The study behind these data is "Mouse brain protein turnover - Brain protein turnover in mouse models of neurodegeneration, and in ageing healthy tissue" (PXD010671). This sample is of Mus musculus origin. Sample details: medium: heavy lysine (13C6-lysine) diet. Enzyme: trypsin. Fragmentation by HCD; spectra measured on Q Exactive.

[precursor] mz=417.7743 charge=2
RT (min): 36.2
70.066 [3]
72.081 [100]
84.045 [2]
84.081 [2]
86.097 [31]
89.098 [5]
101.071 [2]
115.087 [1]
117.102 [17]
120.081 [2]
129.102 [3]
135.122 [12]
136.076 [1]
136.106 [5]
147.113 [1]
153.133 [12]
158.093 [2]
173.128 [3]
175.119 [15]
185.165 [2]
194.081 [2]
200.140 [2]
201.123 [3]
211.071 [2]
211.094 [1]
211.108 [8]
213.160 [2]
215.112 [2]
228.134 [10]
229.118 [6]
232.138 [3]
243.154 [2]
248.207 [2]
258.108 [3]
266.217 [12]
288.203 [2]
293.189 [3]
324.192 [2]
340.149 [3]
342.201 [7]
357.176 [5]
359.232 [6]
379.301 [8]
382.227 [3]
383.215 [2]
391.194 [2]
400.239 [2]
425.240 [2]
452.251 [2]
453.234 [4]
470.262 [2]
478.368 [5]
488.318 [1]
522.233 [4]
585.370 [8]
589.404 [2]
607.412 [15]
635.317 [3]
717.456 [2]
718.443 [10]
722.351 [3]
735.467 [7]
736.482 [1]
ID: VQEVLLK[Label:13C(6)], probability 0.99
Chemical formula: C32[13C]6H69N9O11 | Monoisotopic mass: 833.5318 Da | Error: +2.7 ppm | Explained intensity: 73% | Bond coverage: 6 of 6 | Observed mass: 833.534 Da | Order not shown by the fragments: none
Fragment assignments: 153.133 y1, 266.217 y2, 379.301 y3, 478.368 y4, 607.412 y5, 735.467 y6, 228.134 b2, 357.176 b3, 135.122 y1-18, 136.106 y1-17, 248.207 y2-18, 589.404 y5-18, 717.456 y6-18, 718.443 y6-17, 359.232 y6-18^2, 211.108 b2-17, 340.149 b3-17, 200.140 a2, 185.165 VL-28 internal, 201.123 EV-28 internal, 213.160 VL internal, 229.118 EV internal, 258.108 QE internal, 324.192 EVL-18 internal, 342.201 EVL internal, 470.262 QEVL internal, 72.081 imm V, 84.045 imm E-18, 86.097 imm L/I, 101.071 imm Q